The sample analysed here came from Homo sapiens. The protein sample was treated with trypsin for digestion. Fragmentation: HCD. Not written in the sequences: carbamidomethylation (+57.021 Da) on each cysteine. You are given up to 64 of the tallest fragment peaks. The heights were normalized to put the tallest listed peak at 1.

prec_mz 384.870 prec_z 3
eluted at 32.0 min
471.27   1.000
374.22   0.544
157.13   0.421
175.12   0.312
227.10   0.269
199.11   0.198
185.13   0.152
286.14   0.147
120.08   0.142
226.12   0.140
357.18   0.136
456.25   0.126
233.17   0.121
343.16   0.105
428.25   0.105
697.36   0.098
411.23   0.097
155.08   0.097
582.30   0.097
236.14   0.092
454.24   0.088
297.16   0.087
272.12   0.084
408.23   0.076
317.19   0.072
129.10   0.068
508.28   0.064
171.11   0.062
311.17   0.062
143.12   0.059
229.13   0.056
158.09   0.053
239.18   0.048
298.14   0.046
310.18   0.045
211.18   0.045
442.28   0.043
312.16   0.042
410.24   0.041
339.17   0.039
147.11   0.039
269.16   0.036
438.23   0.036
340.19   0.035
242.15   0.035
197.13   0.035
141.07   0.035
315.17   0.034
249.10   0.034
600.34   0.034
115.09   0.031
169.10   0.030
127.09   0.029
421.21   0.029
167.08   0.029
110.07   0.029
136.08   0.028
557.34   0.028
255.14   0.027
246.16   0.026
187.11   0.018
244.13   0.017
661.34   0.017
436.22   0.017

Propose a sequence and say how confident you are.
ALGDVPEPGAAR (fairly high, 90%)

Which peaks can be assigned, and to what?
PG-CO internal	127.09
LG-CO internal	143.12
PG internal	155.08
a2+	157.13
y1-NH3+	158.09
LG internal	171.11
y1+	175.12
b2+	185.13
VP internal	197.13
PE-CO internal	199.11
PGA internal	226.12
PE internal	227.10
y2-NH3+	229.13
y5++	236.14
b3+	242.15
y2+	246.16
GDV internal	272.12
LGD internal	286.14
PGAA internal	297.16
DVP internal	312.16
y3+	317.19
b4-H2O+	339.17
b4+	357.18
y4+	374.22
a5+	428.25
b5-H2O+	438.23
b5+	456.25
y5+	471.27
y6-H2O+	582.30
y7+	697.36

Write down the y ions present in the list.
y1, y2, y3, y4, y5 and y7.

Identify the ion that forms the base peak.
The peak at m/z 471.27 comes from y5+, that is, the last 5 residues (PGAAR), charge 1+.

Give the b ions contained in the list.
b2, b3, b4 and b5.

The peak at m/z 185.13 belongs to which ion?
You are looking at b2+ at m/z 185.13, which corresponds to the first 2 residues (AL), charge 1+.